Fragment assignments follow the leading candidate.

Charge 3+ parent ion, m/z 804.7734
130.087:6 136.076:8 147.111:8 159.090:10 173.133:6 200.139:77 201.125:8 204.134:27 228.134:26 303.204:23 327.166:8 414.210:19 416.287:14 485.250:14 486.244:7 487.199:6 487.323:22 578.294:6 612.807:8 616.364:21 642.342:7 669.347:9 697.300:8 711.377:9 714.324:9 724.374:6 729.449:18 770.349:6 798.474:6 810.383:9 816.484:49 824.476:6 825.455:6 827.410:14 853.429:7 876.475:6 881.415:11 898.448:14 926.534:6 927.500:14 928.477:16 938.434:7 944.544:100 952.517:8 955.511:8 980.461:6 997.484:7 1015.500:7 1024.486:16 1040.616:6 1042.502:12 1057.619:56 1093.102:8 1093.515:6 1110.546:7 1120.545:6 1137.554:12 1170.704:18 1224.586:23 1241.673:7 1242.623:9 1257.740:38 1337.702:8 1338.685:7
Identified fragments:
- y1+ +K, 147.111
- y2+ +G, 204.134
- y3+ +V, 303.204
- y4+ +I, 416.287
- y5+ +A, 487.323
- y6+ +E, 616.364
- y7+ +L, 729.449
- y8+ +S, 816.484
- y9+ +Q, 944.544
- y10+ +L, 1057.619
- y11+ +I, 1170.704
- y12+ +S, 1257.740
- y21++, 1093.102
- b2+ +NI, 228.134
- b3+ +W, 414.210
- b4+ +A, 485.250
- b6+ +ND, 714.324
- b7+ +L, 827.410
- b8+ +A, 898.448
- b10+ +GS, 1042.502
- b12+ +LS, 1242.623
- y1-NH3+, 130.087
- y8-H2O+, 798.474
- y9-H2O+, 926.534
- y9-NH3+, 927.500
- y10-NH3+, 1040.616
- b6-NH3+, 697.300
- b7-NH3+, 810.383
- b8-NH3+, 881.415
- b9-NH3+, 938.434
- b10-H2O+, 1024.486
- b11-H2O+, 1137.554
- b12-H2O+, 1224.586
- b13-H2O+, 1337.702
- b13-NH3+, 1338.685
- a2+, 200.139
- internal SL, 201.125
- W immonium, 159.090
Peptide call: NIWANDLAGSLSILQSLEAIVGK (near certain)
PTMs: none
Molecular formula: C108H178N28O34
Theoretical neutral mass: 2411.3060 Da
Precursor error: -3.2 ppm
Share of listed intensity explained: 80%
Bond coverage: 19 of 22
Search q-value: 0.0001
Source protein: 5-methyltetrahydropteroyltriglutamate--homocysteine S-methyltransferase (CEY00_Acc13307, A0A2R6QVN2)
Stretches of unproven order: N1-I2, N5-D6, G9-S10

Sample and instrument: The sample originates from Actinidia chinensis. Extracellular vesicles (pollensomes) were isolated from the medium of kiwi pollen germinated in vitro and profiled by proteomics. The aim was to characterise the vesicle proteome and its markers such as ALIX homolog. The sample: material: extracellular vesicles from pollen; treatment: germinated pollen; medium: germination medium (10% sucrose, boric acid, calcium nitrate). enzyme=trypsin. The instrument used was TripleTOF 6600.